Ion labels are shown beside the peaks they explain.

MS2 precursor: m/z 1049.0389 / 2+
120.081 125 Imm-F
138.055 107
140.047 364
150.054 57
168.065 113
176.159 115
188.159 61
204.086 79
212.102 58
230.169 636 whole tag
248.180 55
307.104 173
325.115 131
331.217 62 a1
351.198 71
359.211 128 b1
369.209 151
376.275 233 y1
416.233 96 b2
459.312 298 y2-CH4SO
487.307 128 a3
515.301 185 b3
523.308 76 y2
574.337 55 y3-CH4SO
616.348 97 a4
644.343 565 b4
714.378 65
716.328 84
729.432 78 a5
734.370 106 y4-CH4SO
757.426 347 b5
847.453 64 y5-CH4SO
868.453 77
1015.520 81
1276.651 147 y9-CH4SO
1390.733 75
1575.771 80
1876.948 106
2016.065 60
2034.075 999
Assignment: [+229.1629]-EGVELPFNAIC[+57.0215]DM[+15.9949]K[+229.1629], firm
Modified residues: a TMT 6/10/11-plex tag on the N-terminus, carbamidomethylation on C11, oxidation on M13 and a TMT 6/10/11-plex tag on K14; Chemical formula: C86[13C]8H151N19[15N]2O28S2; Precursor error: -2.6 ppm; Share of listed intensity explained: 52%; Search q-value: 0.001; Source protein: B30.2/SPRY domain-containing protein (NEMVEDRAFT_v1g130825, A7ST89); Observed mass: 2096.063 Da

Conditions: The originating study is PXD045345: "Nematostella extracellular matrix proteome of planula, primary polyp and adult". Biological source: Nematostella vectensis. Experimental condition: material: decellularized mesoglea (extracellular matrix). enzyme=trypsin. Acquired on Q Exactive.